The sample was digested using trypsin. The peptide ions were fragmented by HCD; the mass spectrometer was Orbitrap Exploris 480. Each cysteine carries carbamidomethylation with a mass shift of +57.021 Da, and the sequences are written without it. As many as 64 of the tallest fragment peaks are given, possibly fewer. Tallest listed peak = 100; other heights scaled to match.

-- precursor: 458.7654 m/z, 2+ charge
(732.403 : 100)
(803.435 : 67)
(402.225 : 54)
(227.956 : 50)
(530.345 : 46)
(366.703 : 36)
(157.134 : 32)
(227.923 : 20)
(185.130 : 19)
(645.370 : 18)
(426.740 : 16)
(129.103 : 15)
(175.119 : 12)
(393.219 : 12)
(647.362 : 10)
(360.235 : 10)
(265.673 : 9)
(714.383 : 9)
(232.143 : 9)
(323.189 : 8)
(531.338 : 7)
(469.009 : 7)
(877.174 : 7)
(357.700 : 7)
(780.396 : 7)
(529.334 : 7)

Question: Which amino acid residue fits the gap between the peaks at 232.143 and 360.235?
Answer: A gap of 128.092 fits lysine (K), residue mass 128.095.

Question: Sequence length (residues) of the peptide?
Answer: It contains 9 residues.

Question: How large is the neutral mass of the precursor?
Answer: 915.516 Da, calculated as (m/z − 1.00728) × 2.

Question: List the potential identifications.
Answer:
#1 IASDGLKGR (prob. 0.99)

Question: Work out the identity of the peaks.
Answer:
a2 157.134
y1 175.119
b2 185.130
y2 232.143
y5^2+ 265.673
y6^2+ 323.189
y7-H2O^2+ 357.700
y3 360.235
y7^2+ 366.703
y8-H2O^2+ 393.219
y8^2+ 402.225
y5 530.345
y6 645.370
y7-H2O 714.383
y7 732.403
y8 803.435

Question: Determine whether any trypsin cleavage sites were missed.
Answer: 1 skipped, after K7.

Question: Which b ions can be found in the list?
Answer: b2.